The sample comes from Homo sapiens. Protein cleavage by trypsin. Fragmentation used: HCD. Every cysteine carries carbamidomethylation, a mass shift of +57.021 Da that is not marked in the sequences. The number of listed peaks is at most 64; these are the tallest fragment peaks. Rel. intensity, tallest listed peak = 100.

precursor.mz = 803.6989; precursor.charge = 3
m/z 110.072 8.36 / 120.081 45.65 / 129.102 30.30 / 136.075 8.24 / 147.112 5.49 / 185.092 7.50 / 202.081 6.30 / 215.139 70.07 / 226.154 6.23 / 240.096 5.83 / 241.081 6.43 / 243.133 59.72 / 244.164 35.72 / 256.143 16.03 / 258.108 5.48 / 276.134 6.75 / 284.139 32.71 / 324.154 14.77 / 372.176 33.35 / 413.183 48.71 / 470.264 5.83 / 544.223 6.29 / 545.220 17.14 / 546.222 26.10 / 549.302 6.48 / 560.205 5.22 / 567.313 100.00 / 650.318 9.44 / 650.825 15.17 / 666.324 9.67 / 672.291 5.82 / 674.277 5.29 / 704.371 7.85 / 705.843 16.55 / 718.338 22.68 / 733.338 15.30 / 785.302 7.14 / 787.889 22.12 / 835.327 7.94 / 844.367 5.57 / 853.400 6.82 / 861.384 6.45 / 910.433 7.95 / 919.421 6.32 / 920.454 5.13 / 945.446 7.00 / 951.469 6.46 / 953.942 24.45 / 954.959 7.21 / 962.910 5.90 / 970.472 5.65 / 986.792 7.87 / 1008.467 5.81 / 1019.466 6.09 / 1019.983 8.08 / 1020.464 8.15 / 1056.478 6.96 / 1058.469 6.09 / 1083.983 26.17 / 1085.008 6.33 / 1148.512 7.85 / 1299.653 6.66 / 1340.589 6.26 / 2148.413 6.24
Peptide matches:
* LEEMSNMFQSSGVQHHPPEPK (prob. 99%)
Mods: none; Molecular formula: C103H157N29O34S2; Precursor error: -5.8 ppm; Cleavages seen: 13 of 20; Protein match: StAR-related lipid transfer protein 7, mitochondrial (STARD7, Q9NQZ5); Residues: 105-125; Precursor neutral mass: 2408.075 Da; Order not fixed by the main ion series: F8-Q9, S10-H15, P18-E19
Fragment matches: 147.112 y1 +K | 244.164 y2 +P | 470.264 y4 +PE | 567.313 y5 +P | 704.371 y6 +H | 1299.653 y12 | 650.318 y12++ | 787.889 y14++ +FQ | 853.400 y15++ +M | 910.433 y16++ +N | 953.942 y17++ +S | 1019.466 y18++ +M | 1083.983 y19++ +E | 1148.512 y20++ +E | 243.133 b2 +LE | 372.176 b3 +E | 835.327 b7 | 129.102 y1-H2O | 226.154 y2-H2O | 549.302 y5-H2O | 951.469 y8-H2O | 705.843 y13-NH3++ | 945.446 y17-NH3++ | 844.367 b15-H2O++ | 215.139 a2 | 202.081 internal-SN | 276.134 internal-FQ | 324.154 internal-PPE | 110.072 imm(H) | 120.081 imm(F)